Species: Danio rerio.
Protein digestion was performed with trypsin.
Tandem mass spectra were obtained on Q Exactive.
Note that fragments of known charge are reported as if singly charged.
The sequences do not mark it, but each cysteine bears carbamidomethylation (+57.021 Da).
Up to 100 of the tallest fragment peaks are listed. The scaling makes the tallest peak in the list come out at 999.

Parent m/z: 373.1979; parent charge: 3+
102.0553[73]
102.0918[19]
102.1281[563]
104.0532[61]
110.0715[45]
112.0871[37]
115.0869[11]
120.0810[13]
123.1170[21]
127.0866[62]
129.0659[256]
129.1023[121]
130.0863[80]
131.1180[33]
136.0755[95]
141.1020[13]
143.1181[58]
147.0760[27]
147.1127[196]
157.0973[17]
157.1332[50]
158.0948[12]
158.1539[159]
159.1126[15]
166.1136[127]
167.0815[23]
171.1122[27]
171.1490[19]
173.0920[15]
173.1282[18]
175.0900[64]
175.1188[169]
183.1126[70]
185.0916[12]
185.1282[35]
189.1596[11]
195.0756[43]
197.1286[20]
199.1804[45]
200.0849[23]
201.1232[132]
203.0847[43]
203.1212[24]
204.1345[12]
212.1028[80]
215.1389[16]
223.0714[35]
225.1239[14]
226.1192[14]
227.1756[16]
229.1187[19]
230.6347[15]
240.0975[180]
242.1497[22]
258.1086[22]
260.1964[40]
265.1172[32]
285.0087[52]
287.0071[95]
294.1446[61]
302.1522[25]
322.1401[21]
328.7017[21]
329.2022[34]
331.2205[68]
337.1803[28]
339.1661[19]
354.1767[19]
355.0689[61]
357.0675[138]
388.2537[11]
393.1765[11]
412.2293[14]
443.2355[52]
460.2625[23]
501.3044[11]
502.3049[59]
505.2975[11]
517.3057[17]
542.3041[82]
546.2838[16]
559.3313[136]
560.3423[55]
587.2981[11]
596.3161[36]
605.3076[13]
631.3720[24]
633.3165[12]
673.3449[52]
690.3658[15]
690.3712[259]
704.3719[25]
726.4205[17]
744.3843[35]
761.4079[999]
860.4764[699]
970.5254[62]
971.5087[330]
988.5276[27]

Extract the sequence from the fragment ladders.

The neutral mass calculated from the precursor m/z 373.1979 and charge 3+ is 1116.572 Da.

y ladder, read from the C-terminal end, beginning with water plus a proton (19.018):
y1 175.1188: +156.1010 = R
y2 331.2205: +156.1017 = R
y3 460.2625: +129.0420 = E
y4 559.3313: +99.0688 = V
y5 690.3712: +131.0399 = M
y6 761.4079: +71.0367 = A
y7 860.4764: +99.0685 = V
y8 988.5276: +128.0512 = Q
Step from the last y ion to MH+: 129.05 = E

The peptide EQVAMVERR is the match, with a theoretical mass of 1116.571 Da.

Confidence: firm, 99%
Peak identities: 102.0553 (a1) | 104.0532 (imm M) | 112.0871 (imm R-17) | 143.1181 (int VA-28) | 158.0948 (y1-17) | 166.1136 (y2(2+)) | 171.1122 (int VA) | 175.0900 (int AM-28) | 175.1188 (y1) | 201.1232 (int VE-28) | 203.0847 (int AM) | 229.1187 (int VE) | 230.6347 (y3(2+)) | 240.0975 (b2-18) | 258.1086 (b2) | 302.1522 (int VAM) | 331.2205 (y2) | 339.1661 (b3-18) | 443.2355 (y3-17) | 460.2625 (y3) | 542.3041 (y4-17) | 559.3313 (y4) | 673.3449 (y5-17) | 690.3712 (y5) | 744.3843 (y6-17) | 761.4079 (y6) | 860.4764 (y7) | 970.5254 (y8-18) | 971.5087 (y8-17) | 988.5276 (y8)